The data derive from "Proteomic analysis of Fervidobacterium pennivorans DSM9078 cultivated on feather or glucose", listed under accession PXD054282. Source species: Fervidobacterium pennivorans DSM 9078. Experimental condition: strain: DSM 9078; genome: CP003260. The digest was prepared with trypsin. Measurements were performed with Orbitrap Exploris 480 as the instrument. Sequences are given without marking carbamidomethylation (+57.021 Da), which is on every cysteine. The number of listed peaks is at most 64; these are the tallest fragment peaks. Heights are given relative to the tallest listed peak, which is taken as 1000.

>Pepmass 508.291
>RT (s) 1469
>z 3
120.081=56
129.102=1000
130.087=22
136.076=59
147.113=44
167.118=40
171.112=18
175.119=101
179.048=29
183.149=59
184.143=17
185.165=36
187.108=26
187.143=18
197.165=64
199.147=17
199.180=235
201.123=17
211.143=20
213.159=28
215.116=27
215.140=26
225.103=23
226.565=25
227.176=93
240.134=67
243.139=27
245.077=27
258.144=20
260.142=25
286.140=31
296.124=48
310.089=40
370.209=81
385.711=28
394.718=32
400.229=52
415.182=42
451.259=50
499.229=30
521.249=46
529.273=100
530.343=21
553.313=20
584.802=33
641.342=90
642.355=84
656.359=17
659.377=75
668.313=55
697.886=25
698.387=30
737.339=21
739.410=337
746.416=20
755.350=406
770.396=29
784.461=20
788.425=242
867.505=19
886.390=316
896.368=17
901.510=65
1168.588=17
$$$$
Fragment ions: 187.108 y2; 370.209 y7^2; 400.229 y4; 529.273 y5; 553.313 b10-H2O^2; 584.802 y11^2; 641.342 y12^2; 642.355 y6; 656.359 b6; 697.886 y13^2; 698.387 y13^2 isotope; 739.410 y7; 784.461 b7; 867.505 y8; 1168.588 y11
Peptide matches:
* KILGDEKPIEGRPA (99%)
Chemical formula: C67H115N19O21
Calculated monoisotopic mass: 1521.8515 Da
Intensity explained: 20%
Backbone bonds with an ion: 9 of 13
Protein: Pyruvate/oxaloacetate carboxyltransferase (Ferpe_2028, H9UEY2)
Protein positions: 388-401
Protein's organism: Fervidobacterium pennivorans
Specificity: one end was not made by the enzyme
Order taken from the database: G4-E6, G11-R12, P13-A14